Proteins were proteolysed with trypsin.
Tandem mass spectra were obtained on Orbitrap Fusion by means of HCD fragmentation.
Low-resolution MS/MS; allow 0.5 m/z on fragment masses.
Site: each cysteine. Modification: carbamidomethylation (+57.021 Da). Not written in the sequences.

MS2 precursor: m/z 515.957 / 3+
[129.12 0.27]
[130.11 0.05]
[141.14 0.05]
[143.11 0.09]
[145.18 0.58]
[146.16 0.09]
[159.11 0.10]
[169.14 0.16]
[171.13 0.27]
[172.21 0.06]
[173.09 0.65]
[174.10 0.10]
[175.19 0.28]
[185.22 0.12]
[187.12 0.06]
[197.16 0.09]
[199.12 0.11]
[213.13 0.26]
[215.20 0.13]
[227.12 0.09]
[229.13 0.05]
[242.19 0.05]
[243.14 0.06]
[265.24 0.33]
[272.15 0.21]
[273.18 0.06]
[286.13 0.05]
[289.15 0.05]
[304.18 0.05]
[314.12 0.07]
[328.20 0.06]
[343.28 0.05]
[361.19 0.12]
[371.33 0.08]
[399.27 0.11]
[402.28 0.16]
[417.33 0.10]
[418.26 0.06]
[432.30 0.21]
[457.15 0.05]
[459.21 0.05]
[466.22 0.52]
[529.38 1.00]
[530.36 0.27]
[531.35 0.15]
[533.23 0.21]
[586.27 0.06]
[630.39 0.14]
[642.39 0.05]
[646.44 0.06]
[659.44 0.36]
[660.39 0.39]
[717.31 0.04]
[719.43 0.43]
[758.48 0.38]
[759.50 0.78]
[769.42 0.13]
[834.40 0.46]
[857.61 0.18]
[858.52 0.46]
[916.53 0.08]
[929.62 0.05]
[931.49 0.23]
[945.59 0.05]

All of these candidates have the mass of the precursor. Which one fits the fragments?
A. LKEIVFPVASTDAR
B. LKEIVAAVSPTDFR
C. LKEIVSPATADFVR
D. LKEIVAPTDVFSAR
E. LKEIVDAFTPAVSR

Choice E (LKEIVDAFTPAVSR). Matching b and y ions: 7 for A, 7 for B, 6 for C, 6 for D and 14 for E.

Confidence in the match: 99%
Fragment assignments:
175.19  y1
361.19  y3
432.30  y4
529.38  y5
265.24  y5^2+
630.39  y6
242.19  b2
371.33  b3
769.42  b7
916.53  b8
945.59  y9-H2O
530.36  y5 M+1